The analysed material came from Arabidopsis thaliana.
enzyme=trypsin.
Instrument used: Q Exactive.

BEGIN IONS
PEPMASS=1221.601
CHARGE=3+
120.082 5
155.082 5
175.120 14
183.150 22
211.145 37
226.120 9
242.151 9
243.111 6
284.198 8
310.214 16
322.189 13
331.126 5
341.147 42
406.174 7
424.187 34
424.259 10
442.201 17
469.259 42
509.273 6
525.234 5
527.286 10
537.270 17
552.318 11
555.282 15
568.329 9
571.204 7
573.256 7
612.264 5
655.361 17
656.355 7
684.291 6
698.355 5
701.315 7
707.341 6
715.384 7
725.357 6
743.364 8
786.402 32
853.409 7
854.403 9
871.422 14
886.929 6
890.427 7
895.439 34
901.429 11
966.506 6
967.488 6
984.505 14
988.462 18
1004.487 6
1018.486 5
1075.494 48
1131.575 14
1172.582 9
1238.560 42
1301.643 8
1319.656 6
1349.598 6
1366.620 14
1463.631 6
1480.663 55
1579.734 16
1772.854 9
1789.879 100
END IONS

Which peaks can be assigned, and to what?
120.082 imm F
155.082 int PG
175.120 y1
183.150 int IP-CO
211.145 int IP
226.120 int PGA
242.151 int IQ
243.111 int NQ
284.198 b3
310.214 int PLV
322.189 y2
331.126 int QSD
341.147 int PGAD
406.174 int NQY
424.259 int PLVN
469.259 y3
552.318 int PLVNQ
555.282 int PGADTI
568.329 y4
655.361 y5
715.384 int PLVNQY
725.357 b7-NH3
786.402 y6
853.409 b8-H2O
854.403 b8-NH3
871.422 b8
886.929 y15-NH3 2+
895.439 y15 2+
901.429 y7
967.488 b9-NH3
984.505 b9
988.462 y8
1075.494 y9
1131.575 b10
1172.582 y21 2+
1238.560 y10
1301.643 b12-H2O
1319.656 b12
1349.598 y11-NH3
1366.620 y11
1463.631 y12-NH3
1480.663 y12
1579.734 y13
1772.854 y15-NH3
1789.879 y15

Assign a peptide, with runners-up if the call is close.
GLIQSDQELFSTPGADTIPLVNQYSSDMSVFFR [95%]

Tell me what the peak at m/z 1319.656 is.
It is b12 at m/z 1319.656: the first 12 residues (GLIQSDQELFST), charge 1+.

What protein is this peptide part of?
Peroxidase 22 (PER22, P24102), residues 271 to 303.

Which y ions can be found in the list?
y1, y2, y3, y4, y5, y6, y7, y8, y9, y10, y11, y12, y13, y15 and y21.

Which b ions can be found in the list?
b3, b8, b9, b10 and b12.